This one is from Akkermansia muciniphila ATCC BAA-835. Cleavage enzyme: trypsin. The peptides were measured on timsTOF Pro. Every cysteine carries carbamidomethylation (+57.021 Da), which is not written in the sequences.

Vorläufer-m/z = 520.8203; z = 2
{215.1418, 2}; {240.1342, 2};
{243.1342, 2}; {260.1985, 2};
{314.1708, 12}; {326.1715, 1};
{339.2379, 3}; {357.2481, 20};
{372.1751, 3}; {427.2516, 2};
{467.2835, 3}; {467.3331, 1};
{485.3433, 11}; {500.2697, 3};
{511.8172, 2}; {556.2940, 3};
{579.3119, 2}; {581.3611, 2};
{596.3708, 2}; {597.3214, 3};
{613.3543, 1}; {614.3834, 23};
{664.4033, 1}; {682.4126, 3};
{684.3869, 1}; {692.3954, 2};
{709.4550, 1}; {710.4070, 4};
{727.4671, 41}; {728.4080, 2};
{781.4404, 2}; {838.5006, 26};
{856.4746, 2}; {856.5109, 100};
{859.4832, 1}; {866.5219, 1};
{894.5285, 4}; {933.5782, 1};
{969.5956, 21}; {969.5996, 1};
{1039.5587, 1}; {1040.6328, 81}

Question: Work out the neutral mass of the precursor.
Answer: First m/z − 1.00728, then × 2: 1039.626 Da.

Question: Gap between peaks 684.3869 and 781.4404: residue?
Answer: The gap equals 97.0535 and corresponds to proline (P), which has a residue mass of 97.0528.

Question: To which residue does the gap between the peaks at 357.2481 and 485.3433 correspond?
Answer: The spacing of 128.0952 matches lysine (K), whose residue mass is 128.0950.

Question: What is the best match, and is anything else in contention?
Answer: AIELEKPIK
Certainty: 0.99

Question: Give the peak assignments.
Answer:
* 260.1985 = y2
* 357.2481 = y3
* 485.3433 = y4
* 614.3834 = y5
* 727.4671 = y6
* 856.5109 = y7
* 969.5996 = y8
* 314.1708 = b3
* 427.2516 = b4
* 556.2940 = b5
* 684.3869 = b6
* 781.4404 = b7
* 894.5285 = b8
* 339.2379 = y3-H2O
* 467.3331 = y4-H2O
* 596.3708 = y5-H2O
* 709.4550 = y6-H2O
* 838.5006 = y7-H2O
* 511.8172 = prec-H2O²⁺
* 1040.6328 = prec
* 243.1342 = internal IE
* 372.1751 = internal ELE
* 500.2697 = internal ELEK

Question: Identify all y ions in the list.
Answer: y2, y3, y4, y5, y6, y7 and y8.